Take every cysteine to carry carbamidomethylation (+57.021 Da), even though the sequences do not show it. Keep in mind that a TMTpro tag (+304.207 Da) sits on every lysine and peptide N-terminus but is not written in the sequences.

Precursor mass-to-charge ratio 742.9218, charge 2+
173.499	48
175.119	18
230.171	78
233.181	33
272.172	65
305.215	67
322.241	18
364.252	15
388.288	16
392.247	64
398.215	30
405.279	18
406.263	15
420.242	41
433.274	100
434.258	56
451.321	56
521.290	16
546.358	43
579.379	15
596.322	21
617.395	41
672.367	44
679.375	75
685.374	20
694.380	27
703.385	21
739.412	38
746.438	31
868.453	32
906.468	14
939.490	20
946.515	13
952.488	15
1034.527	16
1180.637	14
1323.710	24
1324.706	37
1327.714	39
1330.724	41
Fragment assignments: 305.215: tag ion, 405.279: a1, 433.274: b1, 451.321: y1, 546.358: b2, 579.379: y2, 617.395: b3, 739.412: y3, 746.438: b4, 868.453: y4, 906.468: b5, 939.490: y5, 1034.527: b6
ID: QLAECQK
Confidence: almost certain
Formula: C51[13C]14H111N13[15N]4O19S
Calculated mass: 1483.8314 Da
Precursor mass error: -1.6 ppm
Matched intensity: 35%
Cleavages seen: 6 of 6
Organism: Rattus norvegicus
Order not fixed by the main ion series: none

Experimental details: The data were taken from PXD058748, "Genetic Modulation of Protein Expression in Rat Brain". This sample is of Rattus norvegicus origin. Conditions of this sample: material: whole brain. The proteins had been digested by trypsin. Acquisition details: instrument Orbitrap Fusion, fragmentation HCD.